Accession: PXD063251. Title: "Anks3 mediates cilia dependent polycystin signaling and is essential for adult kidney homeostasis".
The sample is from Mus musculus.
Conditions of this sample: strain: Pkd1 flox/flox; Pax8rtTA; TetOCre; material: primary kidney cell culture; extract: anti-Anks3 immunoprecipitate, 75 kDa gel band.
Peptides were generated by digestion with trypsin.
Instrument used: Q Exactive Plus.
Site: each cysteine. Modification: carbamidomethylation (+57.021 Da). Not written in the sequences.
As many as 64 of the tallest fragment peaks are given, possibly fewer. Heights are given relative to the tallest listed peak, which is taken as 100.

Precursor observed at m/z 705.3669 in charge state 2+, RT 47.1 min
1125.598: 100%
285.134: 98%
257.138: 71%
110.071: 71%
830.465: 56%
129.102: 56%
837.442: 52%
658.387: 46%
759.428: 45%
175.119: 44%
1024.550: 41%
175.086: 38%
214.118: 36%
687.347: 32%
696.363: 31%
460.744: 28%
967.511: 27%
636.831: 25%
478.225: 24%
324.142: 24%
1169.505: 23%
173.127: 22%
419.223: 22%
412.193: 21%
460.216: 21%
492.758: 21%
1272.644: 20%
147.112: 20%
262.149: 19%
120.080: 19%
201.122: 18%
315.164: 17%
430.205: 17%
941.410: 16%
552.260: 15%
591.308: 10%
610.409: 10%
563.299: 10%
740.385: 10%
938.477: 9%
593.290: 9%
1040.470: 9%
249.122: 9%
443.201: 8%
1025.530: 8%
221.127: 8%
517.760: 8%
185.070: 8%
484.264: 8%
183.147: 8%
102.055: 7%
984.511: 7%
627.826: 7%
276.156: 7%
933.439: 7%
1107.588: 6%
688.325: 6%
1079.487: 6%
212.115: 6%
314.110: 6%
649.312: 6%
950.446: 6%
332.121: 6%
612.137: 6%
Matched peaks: 175.119 is y1+ +R, 658.387 is y6+, 759.428 is y7+ +T, 830.465 is y8+ +A, 967.511 is y9+ +H, 484.264 is y9++, 1024.550 is y10+ +G, 1125.598 is y11+ +T, 563.299 is y11++, 1272.644 is y12+ +F, 636.831 is y12++, 285.134 is b2+ +HF, 443.201 is b4+ +TG, 1107.588 is y11-H2O+, 627.826 is y12-H2O++, 257.138 is a2+, 696.363 is p-H2O++, 173.127 is internal SL-CO, 201.122 is internal SL, 221.127 is internal FT-CO, 249.122 is internal FT, 110.071 is H immonium, 120.080 is F immonium
Interpretation: HFTGHATPVSSLR
Assignment confidence: 0.99
Elemental formula: C62H96N20O18
Monoisotopic mass: 1408.7211 Da
Precursor error: -1.3 ppm
Share of listed intensity explained: 54%
Bond coverage: 8 of 12
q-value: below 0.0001
From protein: WD repeat-containing protein 43 (Wdr43, Q6ZQL4)
Protein positions: 203-215
Precursor neutral mass: 1408.719 Da
Order taken from the database: P8-L12